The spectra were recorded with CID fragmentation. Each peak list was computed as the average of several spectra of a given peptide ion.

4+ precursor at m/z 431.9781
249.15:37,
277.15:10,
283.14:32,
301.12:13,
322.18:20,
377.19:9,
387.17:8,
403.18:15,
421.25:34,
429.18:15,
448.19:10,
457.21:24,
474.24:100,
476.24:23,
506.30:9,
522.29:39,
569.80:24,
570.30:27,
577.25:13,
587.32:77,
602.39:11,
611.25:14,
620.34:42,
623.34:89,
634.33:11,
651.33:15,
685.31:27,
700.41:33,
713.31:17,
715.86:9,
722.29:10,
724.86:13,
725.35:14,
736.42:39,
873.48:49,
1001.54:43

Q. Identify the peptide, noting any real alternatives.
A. LYFYHQHLTTVFR (firm, 99%)

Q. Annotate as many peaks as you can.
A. y2 at 322.18; y3 at 421.25; y4 at 522.29; y5 at 623.34; y6 at 736.42; y7 at 873.48; y8 at 1001.54; y9(2+) at 569.80; y10(2+) at 651.33; y11(2+) at 724.86; b2 at 277.15; y11-H2O(2+) at 715.86; a2 at 249.15; internal YH at 301.12; internal HQH at 403.18; internal YHQ at 429.18; internal FYH at 448.19; internal YFYH at 611.25; y9(2+) 13C at 570.30; y11(2+) 13C at 725.35

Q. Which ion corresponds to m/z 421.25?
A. What appears at m/z 421.25 is y3, namely the last 3 residues (VFR), charge 1+.

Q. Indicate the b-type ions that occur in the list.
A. b2.

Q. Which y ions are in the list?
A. y2, y3, y4, y5, y6, y7, y8, y9, y10 and y11.